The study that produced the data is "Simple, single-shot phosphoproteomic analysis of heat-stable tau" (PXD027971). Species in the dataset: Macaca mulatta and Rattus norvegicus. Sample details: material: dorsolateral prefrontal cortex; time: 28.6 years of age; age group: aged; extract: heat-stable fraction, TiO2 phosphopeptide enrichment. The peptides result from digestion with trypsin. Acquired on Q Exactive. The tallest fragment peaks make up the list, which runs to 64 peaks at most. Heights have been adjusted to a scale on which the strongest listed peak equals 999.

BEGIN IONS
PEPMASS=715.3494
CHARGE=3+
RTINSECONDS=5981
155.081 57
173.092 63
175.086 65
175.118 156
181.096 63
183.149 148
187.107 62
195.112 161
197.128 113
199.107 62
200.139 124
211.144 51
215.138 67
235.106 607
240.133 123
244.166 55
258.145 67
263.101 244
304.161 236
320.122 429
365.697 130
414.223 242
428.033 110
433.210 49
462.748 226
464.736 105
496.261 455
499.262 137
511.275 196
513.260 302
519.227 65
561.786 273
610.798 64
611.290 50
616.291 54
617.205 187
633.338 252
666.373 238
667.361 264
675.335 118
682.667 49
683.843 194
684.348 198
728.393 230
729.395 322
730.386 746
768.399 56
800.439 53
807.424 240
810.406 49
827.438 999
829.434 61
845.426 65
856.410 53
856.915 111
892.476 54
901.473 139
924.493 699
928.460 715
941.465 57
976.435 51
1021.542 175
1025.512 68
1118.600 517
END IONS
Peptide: DFGLGQRAT(ph)PPPPPPPTYR
Estimated confidence: firm, 99%
PTMs: phosphorylation on T9; Elemental formula: C95H143N26O29P; Precursor error: +0.6 ppm; Intensity explained: 64%; Cleavages seen: 11 of 18; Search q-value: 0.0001
Assignments:
y(1): 175.118
PT-H2O internal: 181.096
PP internal: 195.112
PT internal: 199.107
a(2): 235.106
b(2): 263.101
b(3): 320.122
y(6)^2+: 365.697
y(7)^2+: 414.223
b(4): 433.210
y(8)^2+: 462.748
b(9)-H3PO4^2+: 464.736
y(9)^2+: 511.275
b(10)-H3PO4^2+: 513.260
b(11)-H3PO4^2+: 561.786
y(5): 633.338
y(6): 730.386
y(15)-H3PO4^2+: 807.424
y(7)-NH3: 810.406
y(7): 827.438
b(8): 845.426
y(15)^2+: 856.410
y(17)-H3PO4^2+: 892.476
y(8): 924.493
b(9)-H3PO4: 928.460
y(17)^2+: 941.465
y(9): 1021.542
b(10)-H3PO4: 1025.512
y(10): 1118.600